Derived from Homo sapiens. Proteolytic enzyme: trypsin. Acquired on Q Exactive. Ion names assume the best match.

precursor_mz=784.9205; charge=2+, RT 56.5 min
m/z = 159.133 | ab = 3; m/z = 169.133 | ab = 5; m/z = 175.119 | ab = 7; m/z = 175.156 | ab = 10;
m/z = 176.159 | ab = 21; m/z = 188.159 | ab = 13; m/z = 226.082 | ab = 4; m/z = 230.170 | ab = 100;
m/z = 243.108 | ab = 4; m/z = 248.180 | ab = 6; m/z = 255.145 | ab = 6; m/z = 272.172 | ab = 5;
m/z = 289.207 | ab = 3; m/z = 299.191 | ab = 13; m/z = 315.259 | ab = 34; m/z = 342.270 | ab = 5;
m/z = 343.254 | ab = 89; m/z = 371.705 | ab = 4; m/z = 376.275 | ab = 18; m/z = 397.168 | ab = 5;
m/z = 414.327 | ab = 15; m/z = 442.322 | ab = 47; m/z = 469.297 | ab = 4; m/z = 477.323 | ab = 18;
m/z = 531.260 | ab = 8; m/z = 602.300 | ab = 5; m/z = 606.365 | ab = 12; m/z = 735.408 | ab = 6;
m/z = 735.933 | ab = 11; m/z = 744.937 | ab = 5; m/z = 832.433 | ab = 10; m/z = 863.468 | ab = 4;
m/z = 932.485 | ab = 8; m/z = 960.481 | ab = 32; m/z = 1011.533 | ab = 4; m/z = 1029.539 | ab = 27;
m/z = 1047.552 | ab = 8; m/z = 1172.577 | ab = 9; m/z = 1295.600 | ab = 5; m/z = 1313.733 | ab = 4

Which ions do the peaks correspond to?
y1 = 376.275; y2 = 477.323; y3 = 606.365; y4 = 735.408; y5 = 863.468; b1 = 343.254; b2 = 442.322; y6-H3PO4 = 932.485; y7-H3PO4 = 1029.539; a1 = 315.259; a2 = 414.327; p-H3PO4^2 = 735.933; cleaved tag = 230.170

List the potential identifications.
(+229.16)-LVPS(+79.97)QEETK(+229.16)
Probability correct: 99%

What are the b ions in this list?
b1 and b2.

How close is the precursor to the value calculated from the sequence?
theoretical_mz=784.9205; error=0.0 ppm.

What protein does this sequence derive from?
Nuclear autoantigenic sperm protein (NASP, P49321), residues 418 to 426.

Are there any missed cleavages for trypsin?
There are none.